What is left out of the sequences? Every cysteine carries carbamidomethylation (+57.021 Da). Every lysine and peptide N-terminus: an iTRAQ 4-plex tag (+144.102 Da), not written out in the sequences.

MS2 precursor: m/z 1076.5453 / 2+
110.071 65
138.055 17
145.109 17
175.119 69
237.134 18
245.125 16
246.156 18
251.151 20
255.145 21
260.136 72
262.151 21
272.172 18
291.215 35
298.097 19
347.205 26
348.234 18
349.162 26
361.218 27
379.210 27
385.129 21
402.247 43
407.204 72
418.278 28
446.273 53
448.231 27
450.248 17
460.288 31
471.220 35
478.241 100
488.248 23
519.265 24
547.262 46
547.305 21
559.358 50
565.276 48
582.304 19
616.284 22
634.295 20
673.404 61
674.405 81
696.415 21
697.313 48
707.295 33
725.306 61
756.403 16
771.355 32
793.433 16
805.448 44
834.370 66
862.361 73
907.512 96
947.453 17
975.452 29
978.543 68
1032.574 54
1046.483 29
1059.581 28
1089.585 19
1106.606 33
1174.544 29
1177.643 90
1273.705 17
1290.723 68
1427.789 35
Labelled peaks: 175.119 (y1); 262.151 (y2); 361.218 (y3); 460.288 (y4); 559.358 (y5); 696.415 (y6); 907.512 (y8); 978.543 (y9); 1106.606 (y10); 1177.643 (y11); 1290.723 (y12); 1427.789 (y13); 260.136 (b1); 407.204 (b2); 478.241 (b3); 565.276 (b4); 725.306 (b5); 862.361 (b6); 975.452 (b7); 1046.483 (b8); 1174.544 (b9); 245.125 (y2-NH3); 793.433 (y7-NH3); 1089.585 (y10-NH3); 1273.705 (y12-NH3); 547.262 (b4-H2O); 707.295 (b5-H2O); 379.210 (a2); 450.248 (a3); 697.313 (a5); 834.370 (a6); 947.453 (a7); 237.134 (internal HV); 251.151 (internal HL); 298.097 (internal CH); 349.162 (internal PNH); 385.129 (internal SCH); 448.231 (internal PNHV); 110.071 (imm. H); 145.109 (whole tag)
Proposed sequence: DFASCHLAQAPNHVVVSR [confident]
PTMs: only the fixed ones
Formula: C90[13C]3H146N29[15N]O27S
Calculated mass: 2151.0765 Da
Error: -0.2 ppm
Matched intensity: 69%
Backbone bonds with an ion: 16 of 17
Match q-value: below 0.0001
Neutral mass: 2151.076 Da
Order taken from the database: P11-N12

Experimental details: Biological source: Mus musculus. Sample conditions: material: sperm; itraq mix: Cmtm4 knockout and wild type. Cleavage enzyme: trypsin. Data acquired on Q Exactive.